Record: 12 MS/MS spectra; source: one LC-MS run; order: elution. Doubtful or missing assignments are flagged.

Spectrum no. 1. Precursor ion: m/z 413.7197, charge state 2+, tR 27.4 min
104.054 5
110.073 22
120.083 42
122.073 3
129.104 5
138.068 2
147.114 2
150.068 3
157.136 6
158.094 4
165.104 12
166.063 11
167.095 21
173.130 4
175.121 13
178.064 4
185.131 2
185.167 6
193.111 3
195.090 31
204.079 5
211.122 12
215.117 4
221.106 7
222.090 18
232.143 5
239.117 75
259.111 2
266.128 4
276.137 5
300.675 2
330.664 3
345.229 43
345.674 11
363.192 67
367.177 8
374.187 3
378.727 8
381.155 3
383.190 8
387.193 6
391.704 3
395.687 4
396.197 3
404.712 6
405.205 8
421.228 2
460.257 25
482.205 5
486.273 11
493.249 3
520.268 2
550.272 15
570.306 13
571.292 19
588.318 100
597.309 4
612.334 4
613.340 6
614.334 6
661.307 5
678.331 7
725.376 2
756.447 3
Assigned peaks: {"175.12": "y1", "232.14": "y2", "345.23": "y3", "460.26": "y4", "588.32": "y5", "725.38": "y6", "363.19": "y6^2", "239.12": "b2", "367.18": "b3", "482.21": "b4", "158.09": "y1-17", "215.12": "y2-17", "570.31": "y5-18", "571.29": "y5-17", "221.11": "b2-18", "211.12": "a2", "404.71": "parent-18^2", "405.21": "parent-17^2", "266.13": "int(HQ)", "381.16": "int(HQD)", "110.07": "Imm-H"}
Proposed peptides:
#1 THQDIGR - almost certain

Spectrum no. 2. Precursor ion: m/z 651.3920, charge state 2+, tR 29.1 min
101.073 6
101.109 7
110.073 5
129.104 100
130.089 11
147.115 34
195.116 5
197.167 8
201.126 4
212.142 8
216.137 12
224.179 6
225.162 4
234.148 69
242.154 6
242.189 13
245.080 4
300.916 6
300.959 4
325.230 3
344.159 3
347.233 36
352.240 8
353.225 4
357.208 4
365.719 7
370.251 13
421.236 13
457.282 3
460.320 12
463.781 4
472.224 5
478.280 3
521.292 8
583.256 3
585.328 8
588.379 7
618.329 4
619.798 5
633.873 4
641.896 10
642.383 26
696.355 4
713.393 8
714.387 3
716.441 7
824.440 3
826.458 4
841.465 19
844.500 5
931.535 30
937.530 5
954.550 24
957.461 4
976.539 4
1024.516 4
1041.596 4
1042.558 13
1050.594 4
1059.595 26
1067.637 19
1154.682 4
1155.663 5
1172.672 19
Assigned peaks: {"147.12": "y1", "234.15": "y2", "347.23": "y3", "460.32": "y4", "588.38": "y5", "716.44": "y6", "844.50": "y7", "931.54": "y8", "1059.60": "y9", "1172.67": "y10", "242.19": "b2", "370.25": "b3", "457.28": "b4", "357.21": "b6^2", "841.47": "b7", "421.24": "b7^2", "954.55": "b8", "1067.64": "b9", "129.10": "y1-18", "130.09": "y1-17", "216.14": "y2-18", "1042.56": "y9-17", "521.29": "y9-18^2", "1155.66": "y10-17", "224.18": "b2-18", "225.16": "b2-17", "352.24": "b3-18", "353.23": "b3-17", "824.44": "b7-17", "937.53": "b8-17", "101.11": "a1", "642.38": "parent-17^2", "201.13": "int(LS)", "242.15": "int(LQ)", "344.16": "int(QSQ)", "472.22": "int(QSQQ)", "101.07": "Imm-Q"}
Proposed peptides:
#1 KLQSQQQILSK isolated at M+1 - almost certain

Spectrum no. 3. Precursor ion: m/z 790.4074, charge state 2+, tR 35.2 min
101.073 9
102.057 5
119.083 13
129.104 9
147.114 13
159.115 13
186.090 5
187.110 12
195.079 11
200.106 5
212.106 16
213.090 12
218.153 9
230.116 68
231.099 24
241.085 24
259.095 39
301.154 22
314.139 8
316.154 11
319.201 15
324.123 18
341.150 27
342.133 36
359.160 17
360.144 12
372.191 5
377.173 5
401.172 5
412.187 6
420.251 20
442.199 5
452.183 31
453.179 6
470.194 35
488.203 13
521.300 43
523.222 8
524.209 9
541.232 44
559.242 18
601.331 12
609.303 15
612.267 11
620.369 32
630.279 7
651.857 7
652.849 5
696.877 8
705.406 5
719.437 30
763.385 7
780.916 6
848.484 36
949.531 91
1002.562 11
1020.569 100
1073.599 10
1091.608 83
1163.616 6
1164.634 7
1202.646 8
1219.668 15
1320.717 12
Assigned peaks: {"147.11": "y1", "218.15": "y2", "319.20": "y3", "420.25": "y4", "521.30": "y5", "620.37": "y6", "719.44": "y7", "848.48": "y8", "949.53": "y9", "1020.57": "y10", "1091.61": "y11", "1219.67": "y12", "1320.72": "y13", "259.10": "b2", "360.14": "b3", "488.20": "b4", "559.24": "b5", "630.28": "b6", "129.10": "y1-18", "1002.56": "y10-18", "1073.60": "y11-18", "1202.65": "y12-17", "601.33": "y12-18^2", "651.86": "y13-18^2", "241.09": "b2-18", "342.13": "b3-18", "470.19": "b4-18", "541.23": "b5-18", "612.27": "b6-18", "102.06": "a1", "231.10": "a2", "200.11": "int(QA)", "212.11": "int(TQ-18)", "230.12": "int(TQ)", "301.15": "int(TQA)", "341.15": "int(ETQ-18)", "359.16": "int(ETQ)", "372.19": "int(TQAA)", "101.07": "Imm-Q"}
Proposed peptides:
#1 EETQAATEVVTTTAK isolated at M+1 - almost certain

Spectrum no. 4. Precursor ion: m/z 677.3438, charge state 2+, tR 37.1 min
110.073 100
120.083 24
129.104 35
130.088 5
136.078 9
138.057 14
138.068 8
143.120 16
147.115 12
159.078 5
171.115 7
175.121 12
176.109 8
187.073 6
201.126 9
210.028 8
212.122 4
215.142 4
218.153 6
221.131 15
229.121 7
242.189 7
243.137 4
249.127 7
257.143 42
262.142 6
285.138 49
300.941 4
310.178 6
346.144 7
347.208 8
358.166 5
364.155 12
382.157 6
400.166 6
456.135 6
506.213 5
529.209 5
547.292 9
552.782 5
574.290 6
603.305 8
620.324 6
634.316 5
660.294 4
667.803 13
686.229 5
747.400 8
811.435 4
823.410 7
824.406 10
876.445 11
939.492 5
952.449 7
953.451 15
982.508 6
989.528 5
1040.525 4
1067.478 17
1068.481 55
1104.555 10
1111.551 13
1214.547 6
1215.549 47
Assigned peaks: {"147.12": "y1", "262.14": "y2", "506.21": "y4", "634.32": "y5", "747.40": "y6", "876.45": "y7", "989.53": "y8", "1104.56": "y9", "552.78": "y9^2", "603.31": "y10^2", "249.13": "b2", "364.16": "b3", "129.10": "y1-18", "130.09": "y1-17", "346.14": "b3-18", "221.13": "a2", "120.08": "Imm-F"}
Proposed peptides:
#1 FTDIELKDEDK isolated at M+1 - almost certain

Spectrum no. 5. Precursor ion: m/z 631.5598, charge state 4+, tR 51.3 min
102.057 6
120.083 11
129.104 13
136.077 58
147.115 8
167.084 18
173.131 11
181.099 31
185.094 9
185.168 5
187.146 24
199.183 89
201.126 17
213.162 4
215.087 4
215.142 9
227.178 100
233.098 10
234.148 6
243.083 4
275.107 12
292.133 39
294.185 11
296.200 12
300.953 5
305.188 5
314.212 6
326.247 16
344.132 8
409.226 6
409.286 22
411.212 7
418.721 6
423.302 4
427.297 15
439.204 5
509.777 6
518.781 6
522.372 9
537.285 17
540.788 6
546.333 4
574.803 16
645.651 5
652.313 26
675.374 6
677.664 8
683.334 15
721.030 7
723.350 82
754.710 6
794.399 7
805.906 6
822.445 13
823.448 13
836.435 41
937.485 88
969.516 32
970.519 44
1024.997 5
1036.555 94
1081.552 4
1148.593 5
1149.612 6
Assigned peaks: {"147.12": "y1", "294.19": "y2", "794.40": "y6", "1148.59": "y9", "574.80": "y9^2", "683.33": "y17^3", "721.03": "y18^3", "754.71": "y19^3", "129.10": "y1-18", "243.08": "b2-18", "344.13": "b3-18", "102.06": "a1", "233.10": "a2", "120.08": "Imm-F"}
Proposed peptides:
#1 EMTLNDGHTFVEPEKIEEEFK isolated at M+1 - highly likely

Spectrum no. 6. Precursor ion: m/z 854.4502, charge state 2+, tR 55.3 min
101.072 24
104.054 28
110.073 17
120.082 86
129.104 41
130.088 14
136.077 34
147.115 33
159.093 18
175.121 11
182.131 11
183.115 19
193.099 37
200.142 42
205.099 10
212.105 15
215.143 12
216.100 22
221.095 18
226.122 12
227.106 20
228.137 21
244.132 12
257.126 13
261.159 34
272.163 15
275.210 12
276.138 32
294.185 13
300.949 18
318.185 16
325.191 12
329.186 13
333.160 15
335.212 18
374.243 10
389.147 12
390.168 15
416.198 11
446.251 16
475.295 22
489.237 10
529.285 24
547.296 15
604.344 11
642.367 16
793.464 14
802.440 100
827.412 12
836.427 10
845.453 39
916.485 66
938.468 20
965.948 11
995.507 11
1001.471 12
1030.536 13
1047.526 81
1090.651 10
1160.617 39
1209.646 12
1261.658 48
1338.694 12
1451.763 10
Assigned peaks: {"147.12": "y1", "475.30": "y4", "802.44": "y7", "916.49": "y8", "1047.53": "y9", "1160.62": "y10", "1261.66": "y11", "318.19": "b3", "547.30": "b5", "129.10": "y1-18", "130.09": "y1-17", "529.29": "b5-18", "642.37": "b6-18", "205.10": "int(GF)", "212.11": "int(NP)", "215.14": "int(TL)", "216.10": "int(NT)", "276.14": "int(FQ)", "329.19": "int(NTL)", "333.16": "int(GFQ)", "101.07": "Imm-Q", "104.05": "Imm-M", "120.08": "Imm-F"}
Proposed peptides:
#1 LGFQTLMNPTENTLK isolated at M+1 - almost certain

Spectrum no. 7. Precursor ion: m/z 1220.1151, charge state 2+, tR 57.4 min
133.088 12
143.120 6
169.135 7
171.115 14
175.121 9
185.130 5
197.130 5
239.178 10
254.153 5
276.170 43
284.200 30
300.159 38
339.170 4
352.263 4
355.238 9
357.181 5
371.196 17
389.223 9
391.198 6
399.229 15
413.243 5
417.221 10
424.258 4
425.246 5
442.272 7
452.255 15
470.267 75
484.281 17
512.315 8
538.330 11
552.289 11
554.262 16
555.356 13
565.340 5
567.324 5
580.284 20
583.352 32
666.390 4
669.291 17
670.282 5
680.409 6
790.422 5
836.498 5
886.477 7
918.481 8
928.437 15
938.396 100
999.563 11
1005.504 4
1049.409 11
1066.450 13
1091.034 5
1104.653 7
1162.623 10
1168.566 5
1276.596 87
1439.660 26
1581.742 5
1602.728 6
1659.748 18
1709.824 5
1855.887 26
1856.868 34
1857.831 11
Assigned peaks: {"175.12": "y1", "276.17": "y2", "391.20": "y3", "554.26": "y4", "669.29": "y5", "938.40": "y8", "1066.45": "y9", "1276.60": "y11", "1439.66": "y12", "1602.73": "y13", "1659.75": "y14", "1855.89": "y16", "928.44": "y16^2", "171.12": "b2", "284.20": "b3", "355.24": "b4", "470.27": "b5", "583.35": "b6", "680.41": "b7", "836.50": "b9", "999.56": "b10", "1162.62": "b11", "452.26": "b5-18", "565.34": "b6-18", "143.12": "a2", "442.27": "a5", "555.36": "a6", "169.14": "int(PV-28)", "185.13": "int(IA)", "197.13": "int(PV)", "254.15": "int(PVG)", "300.16": "int(IAD)", "399.23": "int(VIAD)", "413.24": "int(IADL)", "417.22": "int(PVGY)", "425.25": "int(DLPV)", "580.28": "int(PVGYY)"}
Proposed peptides:
#1 AVIADLPVGYYPIQPGDDYDTR isolated at M+1 - almost certain

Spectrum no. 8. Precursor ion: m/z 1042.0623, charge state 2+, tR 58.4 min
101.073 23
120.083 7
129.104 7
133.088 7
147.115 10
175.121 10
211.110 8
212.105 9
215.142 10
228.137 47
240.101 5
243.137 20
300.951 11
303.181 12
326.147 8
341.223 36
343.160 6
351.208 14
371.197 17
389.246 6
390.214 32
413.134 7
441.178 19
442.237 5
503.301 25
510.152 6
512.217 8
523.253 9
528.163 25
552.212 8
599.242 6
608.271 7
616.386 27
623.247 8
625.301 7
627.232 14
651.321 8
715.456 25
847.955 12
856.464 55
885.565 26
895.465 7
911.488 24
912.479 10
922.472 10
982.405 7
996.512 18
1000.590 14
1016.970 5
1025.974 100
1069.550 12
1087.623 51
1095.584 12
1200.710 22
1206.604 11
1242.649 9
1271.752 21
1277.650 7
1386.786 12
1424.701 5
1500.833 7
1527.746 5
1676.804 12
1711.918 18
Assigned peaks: {"175.12": "y1", "303.18": "y3", "390.21": "y4", "503.30": "y5", "616.39": "y6", "715.46": "y7", "885.57": "y9", "1000.59": "y10", "1087.62": "y11", "1200.71": "y12", "1271.75": "y13", "1386.79": "y14", "1500.83": "y15", "1711.92": "y17", "856.46": "y17^2", "243.14": "b2", "371.20": "b3", "847.96": "y17-17^2", "911.49": "y18-18^2", "215.14": "a2", "212.11": "int(PN)", "441.18": "int(PNND)", "512.22": "int(PNNDA)", "625.30": "int(PNNDAL)", "101.07": "Imm-Q"}
Proposed peptides:
#1 LEQPNNDALSDGIVLLSGAR isolated at M+1 - almost certain

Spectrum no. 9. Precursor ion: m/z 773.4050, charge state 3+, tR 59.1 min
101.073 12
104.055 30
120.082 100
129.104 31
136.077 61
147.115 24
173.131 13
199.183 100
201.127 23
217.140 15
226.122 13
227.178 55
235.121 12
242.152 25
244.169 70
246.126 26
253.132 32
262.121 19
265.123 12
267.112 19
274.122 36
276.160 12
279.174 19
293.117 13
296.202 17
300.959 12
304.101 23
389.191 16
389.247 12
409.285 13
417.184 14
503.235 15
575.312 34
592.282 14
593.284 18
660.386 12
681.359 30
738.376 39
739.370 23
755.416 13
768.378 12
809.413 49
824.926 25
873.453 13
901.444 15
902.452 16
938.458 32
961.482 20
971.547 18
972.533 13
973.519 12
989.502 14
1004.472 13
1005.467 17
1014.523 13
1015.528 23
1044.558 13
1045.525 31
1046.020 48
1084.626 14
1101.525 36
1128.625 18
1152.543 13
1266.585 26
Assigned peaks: {"147.12": "y1", "276.16": "y2", "389.25": "y3", "575.31": "y5", "738.38": "y6", "809.41": "y7", "938.46": "y8", "1101.53": "y9", "1045.53": "y18^2", "227.18": "b2", "971.55": "b9", "1084.63": "b10", "129.10": "y1-18", "296.20": "b3-18", "409.29": "b4-18", "681.36": "b12-17^2", "199.18": "a2", "104.06": "Imm-M", "136.08": "Imm-Y", "1046.02": "y18^2 isotope"}
Proposed peptides:
#1 ILSISDKVDLMYEAYGELEK isolated at M+2 - almost certain

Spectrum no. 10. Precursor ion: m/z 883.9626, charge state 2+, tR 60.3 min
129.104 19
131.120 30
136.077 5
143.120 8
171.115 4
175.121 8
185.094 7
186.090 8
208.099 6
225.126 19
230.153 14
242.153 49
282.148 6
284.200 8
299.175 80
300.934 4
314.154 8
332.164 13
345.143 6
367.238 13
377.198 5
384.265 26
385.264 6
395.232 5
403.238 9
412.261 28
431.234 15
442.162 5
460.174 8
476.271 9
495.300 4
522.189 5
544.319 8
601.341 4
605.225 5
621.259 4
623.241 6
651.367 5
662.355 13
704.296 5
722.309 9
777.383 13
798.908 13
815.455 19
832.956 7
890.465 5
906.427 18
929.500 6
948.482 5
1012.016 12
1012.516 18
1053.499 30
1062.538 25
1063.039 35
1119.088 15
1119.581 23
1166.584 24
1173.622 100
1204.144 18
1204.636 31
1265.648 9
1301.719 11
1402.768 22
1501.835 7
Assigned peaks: {"175.12": "y1", "662.36": "y6", "777.38": "y7", "906.43": "y8", "1053.50": "y9", "1166.58": "y10", "1265.65": "y11", "798.91": "y14^2", "171.12": "b2", "601.34": "b6", "143.12": "a2"}
Proposed peptides:
#1 GIPSFVLFEN(+0.98)GTEISR - almost certain

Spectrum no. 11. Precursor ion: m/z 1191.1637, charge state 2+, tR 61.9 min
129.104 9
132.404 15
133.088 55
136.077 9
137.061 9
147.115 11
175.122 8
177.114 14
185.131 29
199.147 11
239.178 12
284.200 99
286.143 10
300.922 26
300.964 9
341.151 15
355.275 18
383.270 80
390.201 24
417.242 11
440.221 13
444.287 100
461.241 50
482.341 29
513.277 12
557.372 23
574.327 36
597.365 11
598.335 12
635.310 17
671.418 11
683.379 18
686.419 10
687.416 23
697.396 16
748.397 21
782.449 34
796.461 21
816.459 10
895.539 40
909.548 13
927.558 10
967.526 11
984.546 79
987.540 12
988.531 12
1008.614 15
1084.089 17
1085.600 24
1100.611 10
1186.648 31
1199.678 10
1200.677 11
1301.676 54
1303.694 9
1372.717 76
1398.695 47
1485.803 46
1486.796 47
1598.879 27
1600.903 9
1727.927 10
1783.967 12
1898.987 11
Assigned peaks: {"147.12": "y1", "390.20": "y3", "461.24": "y4", "574.33": "y5", "687.42": "y6", "816.46": "y7", "984.55": "y9", "1085.60": "y10", "1186.65": "y11", "1301.68": "y12", "1372.72": "y13", "1485.80": "y14", "1598.88": "y15", "1783.97": "y17", "1898.99": "y18", "185.13": "b2", "284.20": "b3", "383.27": "b4", "482.34": "b5", "597.37": "b6", "782.45": "b8", "895.54": "b9", "1008.61": "b10", "129.10": "y1-18", "967.53": "y9-17", "355.28": "a4", "199.15": "int(VV)", "1486.80": "y14 isotope"}
Proposed peptides:
#1 ALVVVDGQLLADTTPAELLANEK isolated at M+1 - almost certain

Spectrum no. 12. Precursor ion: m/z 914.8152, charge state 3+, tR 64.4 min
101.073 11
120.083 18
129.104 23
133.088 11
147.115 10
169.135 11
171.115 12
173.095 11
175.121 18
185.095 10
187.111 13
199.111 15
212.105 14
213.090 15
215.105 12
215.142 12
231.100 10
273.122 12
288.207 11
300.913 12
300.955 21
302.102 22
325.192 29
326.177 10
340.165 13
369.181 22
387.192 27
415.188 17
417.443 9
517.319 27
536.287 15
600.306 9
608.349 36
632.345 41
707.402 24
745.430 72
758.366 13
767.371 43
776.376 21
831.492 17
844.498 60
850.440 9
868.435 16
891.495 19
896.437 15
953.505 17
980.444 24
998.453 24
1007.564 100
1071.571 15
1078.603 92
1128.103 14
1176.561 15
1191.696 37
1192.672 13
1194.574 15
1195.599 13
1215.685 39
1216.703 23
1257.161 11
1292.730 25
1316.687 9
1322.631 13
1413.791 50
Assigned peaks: {"175.12": "y1", "288.21": "y2", "517.32": "y4", "632.35": "y5", "745.43": "y6", "844.50": "y7", "1007.56": "y8", "1078.60": "y9", "1191.70": "y10", "1292.73": "y11", "231.10": "b2", "998.45": "b10", "1194.57": "b12", "1322.63": "b13", "776.38": "b15^2", "868.44": "b17^2", "213.09": "b2-18", "326.18": "b3-18", "980.44": "b10-18", "1176.56": "b12-18", "767.37": "b15-18^2", "215.14": "int(TL)", "302.10": "int(DAD)", "325.19": "int(PVQ)", "369.18": "int(TLN(-17.03)G)", "101.07": "Imm-Q"}
Proposed peptides:
#1 ETLN(-17.03)GDADKAPVQQTLAYVLDQTLR - more likely than not

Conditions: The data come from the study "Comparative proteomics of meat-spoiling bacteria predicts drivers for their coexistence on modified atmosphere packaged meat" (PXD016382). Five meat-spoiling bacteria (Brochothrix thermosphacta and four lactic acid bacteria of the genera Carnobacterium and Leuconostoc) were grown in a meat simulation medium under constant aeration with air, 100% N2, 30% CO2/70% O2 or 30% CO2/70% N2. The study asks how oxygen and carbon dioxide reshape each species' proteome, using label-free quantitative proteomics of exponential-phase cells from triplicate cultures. enzyme=trypsin. Spectra were recorded on Q Exactive HF-X using HCD fragmentation.